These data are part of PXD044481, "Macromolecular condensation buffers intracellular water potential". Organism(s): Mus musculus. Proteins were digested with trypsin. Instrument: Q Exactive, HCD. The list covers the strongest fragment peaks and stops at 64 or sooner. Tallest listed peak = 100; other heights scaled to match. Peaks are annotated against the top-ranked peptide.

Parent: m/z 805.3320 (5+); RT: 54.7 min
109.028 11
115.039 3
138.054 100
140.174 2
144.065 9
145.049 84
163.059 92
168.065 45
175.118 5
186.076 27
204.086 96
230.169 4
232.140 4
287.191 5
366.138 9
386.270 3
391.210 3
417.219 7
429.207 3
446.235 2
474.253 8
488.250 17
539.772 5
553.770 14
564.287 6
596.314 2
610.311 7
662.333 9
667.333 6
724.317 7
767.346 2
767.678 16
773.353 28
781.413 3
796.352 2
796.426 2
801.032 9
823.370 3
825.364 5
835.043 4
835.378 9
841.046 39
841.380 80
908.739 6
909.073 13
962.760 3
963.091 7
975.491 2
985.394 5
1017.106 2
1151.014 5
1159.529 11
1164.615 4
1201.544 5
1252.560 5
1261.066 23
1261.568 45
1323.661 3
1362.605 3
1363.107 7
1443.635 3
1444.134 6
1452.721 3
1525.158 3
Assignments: y1+ +R 175.118 | y2+ +G 232.140 | y4+ +GQ 417.219 | y5+ +F 564.287 | y6+ +C[Carbamidomethyl] 724.317 | y7+ +T 825.364 | y8+ +C[Carbamidomethyl] 985.394 | b1+ +[TMT6plex]-R 386.270 | b4+ +HEE 781.413 | b4++ 391.210 | b6+ +GH 975.491 | b6++ 488.250 | b7++ +M 553.770 | b8++ +L 610.311 | b9++ +N 667.333 | HexNAc fragment 138.054 | HexNAc fragment 144.065 | HexNAc-2H2O 168.065 | HexNAc-H2O 186.076 | HexNAc 204.086 | HexHexNAc 366.138 | Y0+++ 773.353 | Y1+++ 841.046 | Y2+++ 908.739 | Y3+++ 962.760 | Y0++ 1159.529 | Y1++ 1261.066 | Y2++ 1362.605 | Y3++ 1443.635 | whole tag 230.169 | Y1+++ 13C 841.380 | Y2+++ 13C 909.073 | Y3+++ 13C 963.091 | Y1++ 13C 1261.568 | Y2++ 13C 1363.107 | Y3++ 13C 1444.134
Top candidate: [TMT6plex]-RHEEGHMLN[Glycan:HexNAc2Hex8]C[Carbamidomethyl]TC[Carbamidomethyl]FGQGR selected as M+2, good
Chemical formula: C155[13C]4H255N34[15N]O79S3
Calculated mass: 4019.6279 Da
Share of listed intensity explained: 69%
Cleavages seen: 12 of 16
Residues whose order the peaks leave open: H2-E4, G5-H6, G14-Q15